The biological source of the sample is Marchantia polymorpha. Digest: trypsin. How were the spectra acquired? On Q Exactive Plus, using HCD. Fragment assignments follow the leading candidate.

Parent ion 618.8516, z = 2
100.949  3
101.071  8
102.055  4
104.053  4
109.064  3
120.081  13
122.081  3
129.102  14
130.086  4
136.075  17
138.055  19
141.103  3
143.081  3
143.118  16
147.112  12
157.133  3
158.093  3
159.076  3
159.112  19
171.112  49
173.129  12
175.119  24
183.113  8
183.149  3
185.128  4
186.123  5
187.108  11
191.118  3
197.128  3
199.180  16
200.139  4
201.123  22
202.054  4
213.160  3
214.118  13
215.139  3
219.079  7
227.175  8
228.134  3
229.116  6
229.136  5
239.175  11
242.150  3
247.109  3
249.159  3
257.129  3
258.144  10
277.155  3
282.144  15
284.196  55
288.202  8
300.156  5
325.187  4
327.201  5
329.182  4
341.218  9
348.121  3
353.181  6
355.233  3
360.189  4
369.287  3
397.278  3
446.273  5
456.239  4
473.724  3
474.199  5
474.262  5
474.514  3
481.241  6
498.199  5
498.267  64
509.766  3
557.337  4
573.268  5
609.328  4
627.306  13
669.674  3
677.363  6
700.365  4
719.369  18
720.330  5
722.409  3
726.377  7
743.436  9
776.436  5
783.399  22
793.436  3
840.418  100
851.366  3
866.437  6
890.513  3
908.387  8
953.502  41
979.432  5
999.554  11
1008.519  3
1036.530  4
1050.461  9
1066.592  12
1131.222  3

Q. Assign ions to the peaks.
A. [(175.119, "y1"), (498.267, "y4"), (627.306, "y5"), (726.377, "y6"), (783.399, "y7"), (840.418, "y8"), (953.502, "y9"), (1066.592, "y10"), (171.112, "b2"), (284.196, "b3"), (397.278, "b4"), (158.093, "y1-NH3"), (481.241, "y4-NH3"), (143.118, "a2"), (369.287, "a4"), (199.180, "internal IL-CO"), (201.123, "internal VE-CO"), (213.160, "internal VI"), (214.118, "internal GGV"), (227.175, "internal IL"), (228.134, "internal LGG"), (229.116, "internal VE"), (327.201, "internal LGGV"), (341.218, "internal ILGG"), (102.055, "E immonium")]

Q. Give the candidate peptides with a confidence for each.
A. AVILGGVEPPER
Confidence: almost certain

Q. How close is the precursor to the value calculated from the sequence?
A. The computed m/z is 618.8510; the error is therefore +1.0 ppm.

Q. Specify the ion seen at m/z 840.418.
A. m/z 840.418, ion y8, the last 8 residues (GGVEPPER), charge 1+.

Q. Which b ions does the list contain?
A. b2, b3 and b4.

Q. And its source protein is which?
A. Nucleoporin Nup133/Nup155-like N-terminal domain-containing protein (Mp_1g23960, A0AAF6ATN5), residues 531 to 542 (not unique: other genes encoding it, 1).